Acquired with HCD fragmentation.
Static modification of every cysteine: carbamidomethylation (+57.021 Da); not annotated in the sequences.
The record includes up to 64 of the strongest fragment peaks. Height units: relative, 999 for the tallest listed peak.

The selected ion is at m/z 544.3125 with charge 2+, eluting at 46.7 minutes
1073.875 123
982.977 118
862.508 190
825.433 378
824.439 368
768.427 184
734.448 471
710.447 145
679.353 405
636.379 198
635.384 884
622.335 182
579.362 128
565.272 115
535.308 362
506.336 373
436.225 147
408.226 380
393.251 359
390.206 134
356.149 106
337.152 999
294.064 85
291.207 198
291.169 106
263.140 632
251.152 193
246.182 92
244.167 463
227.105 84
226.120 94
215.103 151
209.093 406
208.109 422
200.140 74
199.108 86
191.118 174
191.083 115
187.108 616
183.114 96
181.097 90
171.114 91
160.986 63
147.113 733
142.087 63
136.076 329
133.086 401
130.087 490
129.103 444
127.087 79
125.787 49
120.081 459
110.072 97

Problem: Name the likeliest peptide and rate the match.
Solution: QPQVELFVK
Match probability: 99%

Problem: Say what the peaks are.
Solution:
m/z 337.152: b3-NH3
m/z 635.384: y5
m/z 147.113: y1
m/z 130.087: y1-NH3
m/z 734.448: y6
m/z 120.081: imm(F)
m/z 129.103: y1-H2O
m/z 208.109: b2-H2O
m/z 209.093: b2-NH3
m/z 506.336: y4
m/z 824.439: b7-H2O
m/z 535.308: p-H2O^2
m/z 393.251: y3
m/z 862.508: y7
m/z 436.225: b4-NH3
m/z 390.206: int(ELF)
m/z 226.120: b2
m/z 246.182: y2

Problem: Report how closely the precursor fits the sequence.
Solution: Expected m/z 544.3109; deviation +2.8 ppm.